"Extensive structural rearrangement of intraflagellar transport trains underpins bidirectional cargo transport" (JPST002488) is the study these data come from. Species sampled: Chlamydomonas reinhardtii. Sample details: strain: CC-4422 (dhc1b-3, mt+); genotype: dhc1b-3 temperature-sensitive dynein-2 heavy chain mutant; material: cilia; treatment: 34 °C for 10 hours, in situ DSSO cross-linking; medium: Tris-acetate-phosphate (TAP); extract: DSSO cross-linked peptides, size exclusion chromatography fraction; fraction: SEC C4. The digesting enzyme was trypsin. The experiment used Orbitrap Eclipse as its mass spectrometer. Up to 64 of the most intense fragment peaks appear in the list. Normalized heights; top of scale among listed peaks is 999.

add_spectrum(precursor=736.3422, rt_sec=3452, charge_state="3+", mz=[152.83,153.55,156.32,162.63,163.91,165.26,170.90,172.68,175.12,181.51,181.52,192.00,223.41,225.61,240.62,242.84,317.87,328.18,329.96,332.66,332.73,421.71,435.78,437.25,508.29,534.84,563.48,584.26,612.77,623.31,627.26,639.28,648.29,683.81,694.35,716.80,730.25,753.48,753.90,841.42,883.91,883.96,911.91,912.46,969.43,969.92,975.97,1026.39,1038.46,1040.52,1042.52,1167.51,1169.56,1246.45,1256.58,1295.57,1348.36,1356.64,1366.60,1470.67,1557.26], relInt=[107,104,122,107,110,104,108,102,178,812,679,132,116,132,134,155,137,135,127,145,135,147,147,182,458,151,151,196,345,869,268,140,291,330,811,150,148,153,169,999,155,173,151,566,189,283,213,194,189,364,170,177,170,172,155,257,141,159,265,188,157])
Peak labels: 175.12 y_1, 437.25 y_3, 508.29 y_4, 623.31 y_5, 694.35 y_6, 841.42 y_7, 912.46 y_8, 1040.52 y_10, 1169.56 y_11, 1470.67 y_13, 911.91 y_17++, 969.43 y_18++, 1038.46 b_10, 1167.51 b_11, 584.26 b_11++, 612.77 b_12++, 1295.57 b_13, 648.29 b_13++, 1366.60 b_14, 683.81 b_14++, 639.28 b_13-H2O++, 969.92 y_18++ isotope
Hits:
1) LGVDTGGHDWEGAAFADAYVR, almost certain, 99%
Bond coverage: 13 of 20; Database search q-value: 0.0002; Observed mass: 2206.005 Da; Order not fixed by the main ion series: L1-V3, T5-H8, D9-W10, Y19-V20